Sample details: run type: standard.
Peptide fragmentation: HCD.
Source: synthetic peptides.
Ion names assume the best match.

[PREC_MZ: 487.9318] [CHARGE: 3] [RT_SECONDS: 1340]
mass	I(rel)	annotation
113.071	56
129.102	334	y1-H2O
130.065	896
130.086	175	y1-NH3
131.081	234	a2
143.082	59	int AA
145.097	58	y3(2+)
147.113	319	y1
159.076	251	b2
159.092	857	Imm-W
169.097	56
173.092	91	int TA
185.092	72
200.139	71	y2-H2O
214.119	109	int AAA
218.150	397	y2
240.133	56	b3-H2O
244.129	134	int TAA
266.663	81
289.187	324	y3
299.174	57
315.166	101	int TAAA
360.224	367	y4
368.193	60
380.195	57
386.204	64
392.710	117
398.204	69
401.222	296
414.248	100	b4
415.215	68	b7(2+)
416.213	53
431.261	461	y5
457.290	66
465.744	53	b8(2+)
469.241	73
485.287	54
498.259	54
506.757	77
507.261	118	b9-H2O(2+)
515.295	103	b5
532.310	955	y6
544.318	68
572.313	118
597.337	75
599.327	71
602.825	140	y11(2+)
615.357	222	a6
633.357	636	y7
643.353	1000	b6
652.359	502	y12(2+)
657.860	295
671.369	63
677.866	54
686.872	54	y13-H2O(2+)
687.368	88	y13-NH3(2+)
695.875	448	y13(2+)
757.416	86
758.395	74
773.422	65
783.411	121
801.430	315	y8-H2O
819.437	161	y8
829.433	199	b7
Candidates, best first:
  ASVRTQWTTAAAAK: 99%
Error: -0.0 ppm | Backbone bonds with an ion: 13 of 13